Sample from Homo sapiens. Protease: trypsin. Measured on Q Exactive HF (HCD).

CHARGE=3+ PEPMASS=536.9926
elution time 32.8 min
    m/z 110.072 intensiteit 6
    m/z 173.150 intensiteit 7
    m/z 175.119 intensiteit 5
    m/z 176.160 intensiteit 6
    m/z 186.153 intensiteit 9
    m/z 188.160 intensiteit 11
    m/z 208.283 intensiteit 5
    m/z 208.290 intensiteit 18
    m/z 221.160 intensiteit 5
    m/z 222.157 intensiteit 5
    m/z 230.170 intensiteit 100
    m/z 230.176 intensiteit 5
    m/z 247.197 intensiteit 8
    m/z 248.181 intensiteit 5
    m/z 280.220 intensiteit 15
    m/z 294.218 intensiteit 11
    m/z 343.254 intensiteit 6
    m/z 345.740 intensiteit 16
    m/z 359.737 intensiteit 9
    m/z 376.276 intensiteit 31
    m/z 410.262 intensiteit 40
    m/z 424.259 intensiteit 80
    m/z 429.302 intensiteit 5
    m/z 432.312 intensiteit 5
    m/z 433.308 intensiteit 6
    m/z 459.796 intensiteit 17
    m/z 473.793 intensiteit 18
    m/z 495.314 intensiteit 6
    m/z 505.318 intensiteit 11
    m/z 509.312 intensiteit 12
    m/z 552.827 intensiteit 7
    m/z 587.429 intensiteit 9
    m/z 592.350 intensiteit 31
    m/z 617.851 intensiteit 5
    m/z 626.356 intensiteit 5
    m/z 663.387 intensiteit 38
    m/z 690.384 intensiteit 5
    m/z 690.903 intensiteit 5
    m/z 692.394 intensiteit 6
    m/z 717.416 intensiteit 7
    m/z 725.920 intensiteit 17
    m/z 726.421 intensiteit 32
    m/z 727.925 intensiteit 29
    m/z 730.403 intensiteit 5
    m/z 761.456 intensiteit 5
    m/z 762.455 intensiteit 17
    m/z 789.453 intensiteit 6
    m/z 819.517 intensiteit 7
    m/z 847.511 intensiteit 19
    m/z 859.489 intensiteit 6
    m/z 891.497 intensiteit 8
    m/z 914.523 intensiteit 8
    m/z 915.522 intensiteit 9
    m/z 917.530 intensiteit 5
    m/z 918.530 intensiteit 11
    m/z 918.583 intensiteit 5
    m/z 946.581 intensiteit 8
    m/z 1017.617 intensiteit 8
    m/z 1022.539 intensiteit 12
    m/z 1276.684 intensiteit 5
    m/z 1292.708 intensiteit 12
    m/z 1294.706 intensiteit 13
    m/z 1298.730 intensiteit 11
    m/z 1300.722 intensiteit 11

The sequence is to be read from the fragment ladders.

A neutral mass of 1607.956 Da follows from the precursor at m/z 536.9926 with charge 3+.

y series, read from the C-terminus, starting from water plus a proton (19.018):
y1 376.276: +357.258 = K(+229.16)
y2 505.318: +129.042 = E
y3 592.350: +87.032 = S
y4 663.387: +71.037 = A
y5 762.455: +99.068 = V
y6 891.497: +129.042 = E
y7 1022.539: +131.042 = M
Final y -> MH+: 586.42 = K(+229.16) with the terminal +229.16

For the b series, read from the N-terminus and start from a proton (1.007):
b1 587.429: +586.422 = K(+229.16) with the terminal +229.16
b3 847.511: +260.082 = a mass that would fit E + M
b4 946.581: +99.070 = V
b5 1017.617: +71.036 = A
Step from the final b ion to the whole peptide (MH+ - H2O): 573.34 = an unread stretch

Peptide matched to the spectrum: [TMT6plex]-K[TMT6plex]MEVASEK[TMT6plex], computed mass 1607.953 Da.

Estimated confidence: 99%
Identified fragments:
230.17 → cleaved tag
294.22 → b1^2+
359.74 → b2^2+
376.28 → y1
424.26 → b3^2+
473.79 → b4^2+
505.32 → y2
509.31 → b5^2+
552.83 → b6^2+
587.43 → b1
592.35 → y3
663.39 → y4
762.46 → y5
819.52 → a3
847.51 → b3
891.50 → y6
918.58 → a4
946.58 → b4
1017.62 → b5
1022.54 → y7